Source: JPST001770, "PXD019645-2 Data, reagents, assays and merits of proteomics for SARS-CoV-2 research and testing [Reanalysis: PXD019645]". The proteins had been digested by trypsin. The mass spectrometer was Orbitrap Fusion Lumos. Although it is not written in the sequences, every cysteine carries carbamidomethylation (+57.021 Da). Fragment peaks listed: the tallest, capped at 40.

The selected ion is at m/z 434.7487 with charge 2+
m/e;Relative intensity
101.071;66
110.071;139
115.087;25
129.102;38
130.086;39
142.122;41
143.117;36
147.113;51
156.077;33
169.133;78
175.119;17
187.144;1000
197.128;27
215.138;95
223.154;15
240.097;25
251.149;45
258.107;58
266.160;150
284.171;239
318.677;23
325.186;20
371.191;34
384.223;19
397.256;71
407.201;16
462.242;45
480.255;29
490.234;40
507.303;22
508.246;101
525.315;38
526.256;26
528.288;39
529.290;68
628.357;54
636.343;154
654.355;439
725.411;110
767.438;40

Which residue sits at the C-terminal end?
Residue: lysine (K).

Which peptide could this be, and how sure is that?
TIEQIHK
ID confidence: 0.99

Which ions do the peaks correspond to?
* 101.071 = immonium Q
* 110.071 = immonium H
* 129.102 = y1-H2O+
* 130.086 = y1-NH3+
* 147.113 = y1+
* 187.144 = a2+
* 197.128 = b2-H2O+
* 215.138 = b2+
* 223.154 = int IH-CO
* 240.097 = int EQ-H2O
* 251.149 = int IH
* 258.107 = int EQ
* 266.160 = y2-H2O+
* 284.171 = y2+
* 318.677 = y5-H2O++
* 371.191 = int IEQ
* 384.223 = y6++
* 397.256 = y3+
* 507.303 = y4-H2O+
* 508.246 = int EQIH
* 525.315 = y4+
* 636.343 = y5-H2O+
* 654.355 = y5+
* 767.438 = y6+

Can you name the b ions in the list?
b2.

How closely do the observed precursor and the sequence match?
We calculate m/z 434.7480, so the error is +1.6 ppm.